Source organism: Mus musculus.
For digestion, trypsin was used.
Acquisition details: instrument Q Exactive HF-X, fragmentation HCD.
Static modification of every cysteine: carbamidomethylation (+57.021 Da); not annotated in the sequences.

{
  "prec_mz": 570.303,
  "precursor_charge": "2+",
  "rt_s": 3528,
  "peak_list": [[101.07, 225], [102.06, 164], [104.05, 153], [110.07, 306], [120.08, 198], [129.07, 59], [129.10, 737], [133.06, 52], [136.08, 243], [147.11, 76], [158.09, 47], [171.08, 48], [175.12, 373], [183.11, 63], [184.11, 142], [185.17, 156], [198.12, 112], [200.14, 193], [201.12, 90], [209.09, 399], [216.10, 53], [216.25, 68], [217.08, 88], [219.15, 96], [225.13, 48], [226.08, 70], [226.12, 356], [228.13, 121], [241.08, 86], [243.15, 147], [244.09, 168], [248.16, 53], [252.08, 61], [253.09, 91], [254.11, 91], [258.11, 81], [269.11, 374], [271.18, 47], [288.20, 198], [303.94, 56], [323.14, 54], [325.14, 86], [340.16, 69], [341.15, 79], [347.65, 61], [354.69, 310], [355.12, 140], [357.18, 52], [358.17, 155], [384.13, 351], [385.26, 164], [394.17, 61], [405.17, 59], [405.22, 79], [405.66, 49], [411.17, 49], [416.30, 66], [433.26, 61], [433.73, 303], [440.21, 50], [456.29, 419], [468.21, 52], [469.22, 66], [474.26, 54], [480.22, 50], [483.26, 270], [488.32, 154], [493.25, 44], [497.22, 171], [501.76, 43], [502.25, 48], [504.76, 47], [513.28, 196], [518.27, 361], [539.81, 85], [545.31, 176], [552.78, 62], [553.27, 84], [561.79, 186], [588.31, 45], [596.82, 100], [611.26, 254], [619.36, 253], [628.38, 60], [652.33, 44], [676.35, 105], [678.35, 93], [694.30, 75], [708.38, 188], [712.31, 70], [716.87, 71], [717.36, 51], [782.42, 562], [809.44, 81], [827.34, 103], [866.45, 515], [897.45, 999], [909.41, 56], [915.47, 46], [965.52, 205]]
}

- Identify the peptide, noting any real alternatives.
  NKDYMSIIR, fairly high, 90%

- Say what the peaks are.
  imm(M) (104.05), imm(Y) (136.08), y_1-17 (158.09), y_1 (175.12), b_2-18 (225.13), b_2-17 (226.12), b_2 (243.15), y_2-17 (271.18), y_2 (288.20), b_3-18 (340.16), b_3-17 (341.15), b_3 (358.17), y_4 (488.32), y_8-17^2 (504.76), y_8^2 (513.28), prec-17^2 (561.79), y_5 (619.36), y_6 (782.42), y_7 (897.45)
Apparently also in the isolation window: MHDLNTDQENLVGTHDAPIR (4+), giving b_2 (269.11), b_3 (384.13), y_3 (385.26), y_4 (456.29), b_4 (497.22), b_5 (611.26), y_6 (708.38), b_6 (712.31), b_7 (827.34), y_8 (866.45), y_9 (965.52)